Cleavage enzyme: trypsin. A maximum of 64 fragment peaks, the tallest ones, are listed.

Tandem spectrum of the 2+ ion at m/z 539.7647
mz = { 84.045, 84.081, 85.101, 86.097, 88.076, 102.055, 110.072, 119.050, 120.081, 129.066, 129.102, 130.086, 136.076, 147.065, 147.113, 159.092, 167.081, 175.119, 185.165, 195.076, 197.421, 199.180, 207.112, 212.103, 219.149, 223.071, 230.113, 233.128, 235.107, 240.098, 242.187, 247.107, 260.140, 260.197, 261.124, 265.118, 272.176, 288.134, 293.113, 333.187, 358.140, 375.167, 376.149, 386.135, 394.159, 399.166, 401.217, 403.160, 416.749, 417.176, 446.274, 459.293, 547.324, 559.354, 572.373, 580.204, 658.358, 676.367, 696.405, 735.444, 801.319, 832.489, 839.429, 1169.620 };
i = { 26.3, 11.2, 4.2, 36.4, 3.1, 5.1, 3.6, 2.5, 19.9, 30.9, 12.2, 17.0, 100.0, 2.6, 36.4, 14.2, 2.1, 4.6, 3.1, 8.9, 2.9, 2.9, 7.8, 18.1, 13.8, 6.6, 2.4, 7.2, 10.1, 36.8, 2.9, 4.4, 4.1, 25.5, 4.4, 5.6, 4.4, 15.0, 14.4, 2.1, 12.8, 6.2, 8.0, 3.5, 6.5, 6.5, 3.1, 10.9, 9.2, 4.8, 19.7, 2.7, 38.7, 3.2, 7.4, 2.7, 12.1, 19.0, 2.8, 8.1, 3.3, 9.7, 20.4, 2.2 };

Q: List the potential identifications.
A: {"(-17.03)-QQYETWLK": "99%"}

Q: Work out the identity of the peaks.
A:
ion	m/z
y1	147.113
y2	260.197
y3	446.274
y4	547.324
y5	676.367
y6	839.429
b2	240.098
b3	403.160
y1-H2O	129.102
y1-NH3	130.086
y2-H2O	242.187
y5-H2O	658.358
b2-NH3	223.071
b3-NH3	386.135
b6-H2O	801.319
a1	84.045
a2	212.103
a3	375.167
internal TW-CO	260.140
internal YE-CO	265.118
internal TW	288.134
internal YE	293.113
internal YET-H2O	376.149
internal YET	394.159
internal ETW-H2O	399.166
internal TWL	401.217
internal ETW	417.176
immonium K-NH3	84.081
immonium L/I	86.097
immonium E	102.055
immonium Y	136.076
immonium W	159.092
Probable co-eluting peptide: FVPYLAAGLK/2 at m/z 539.82, with y5 459.293, y6 572.373, y7 735.444, y8 832.489